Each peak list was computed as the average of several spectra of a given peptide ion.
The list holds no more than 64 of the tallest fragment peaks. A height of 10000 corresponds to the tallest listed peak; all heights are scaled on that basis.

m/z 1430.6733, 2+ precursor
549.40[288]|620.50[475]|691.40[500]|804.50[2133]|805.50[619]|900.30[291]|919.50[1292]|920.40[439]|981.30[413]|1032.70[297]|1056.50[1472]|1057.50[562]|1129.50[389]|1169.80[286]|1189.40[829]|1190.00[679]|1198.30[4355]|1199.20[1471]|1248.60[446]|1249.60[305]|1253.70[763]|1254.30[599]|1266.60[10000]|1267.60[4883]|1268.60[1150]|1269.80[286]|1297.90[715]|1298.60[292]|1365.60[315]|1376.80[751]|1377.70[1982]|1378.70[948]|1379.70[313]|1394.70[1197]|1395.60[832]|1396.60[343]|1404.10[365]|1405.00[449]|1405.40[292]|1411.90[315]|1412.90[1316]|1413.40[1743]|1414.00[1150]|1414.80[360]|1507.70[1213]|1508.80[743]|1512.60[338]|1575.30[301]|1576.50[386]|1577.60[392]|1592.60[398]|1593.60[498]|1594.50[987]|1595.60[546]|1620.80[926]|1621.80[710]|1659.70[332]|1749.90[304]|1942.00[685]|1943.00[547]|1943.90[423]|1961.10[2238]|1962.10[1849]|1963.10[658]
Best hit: YCAQPSFCPNELLQPLHDLAAEASSR
ID confidence: 0.99
Other candidates: none in contention
Modified residues: none
Residues the ladder does not order: Y1-C2, A3-Q4, P5-F7, P9-N10, E22-R26
Annotation:
549.40[288] y5|620.50[475] y6|691.40[500] y7|804.50[2133] y8|805.50[619] y8 isotope|900.30[291] b8|919.50[1292] y9|920.40[439] y9 isotope|981.30[413] y18++|1032.70[297] y19++|1056.50[1472] y10|1057.50[562] y10 isotope|1129.50[389] ?|1169.80[286] y11|1189.40[829] ?|1190.00[679] ?|1198.30[4355] y22++|1199.20[1471] ?|1248.60[446] y12-H2O|1249.60[305] ?|1253.70[763] ?|1254.30[599] ?|1266.60[10000] y12|1267.60[4883] y12 isotope|1268.60[1150] ?|1269.80[286] ?|1297.90[715] y24++|1298.60[292] ?|1365.60[315] ?|1376.80[751] y13-H2O|1377.70[1982] y13-NH3|1378.70[948] y13-NH3 isotope|1379.70[313] ?|1394.70[1197] y13|1395.60[832] y13 isotope|1396.60[343] ?|1404.10[365] ?|1405.00[449] ?|1405.40[292] ?|1411.90[315] ?|1412.90[1316] ?|1413.40[1743] ?|1414.00[1150] ?|1414.80[360] ?|1507.70[1213] y14|1508.80[743] y14 isotope|1512.60[338] ?|1575.30[301] ?|1576.50[386] ?|1577.60[392] ?|1592.60[398] ?|1593.60[498] ?|1594.50[987] b14|1595.60[546] b14 isotope|1620.80[926] y15|1621.80[710] y15 isotope|1659.70[332] ?|1749.90[304] y16|1942.00[685] b17|1943.00[547] ?|1943.90[423] ?|1961.10[2238] y18|1962.10[1849] y18 isotope|1963.10[658] ?

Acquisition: organism=Gallus gallus. Fragmentation was done with CID. MS2 resolution: low (0.5 m/z tolerance).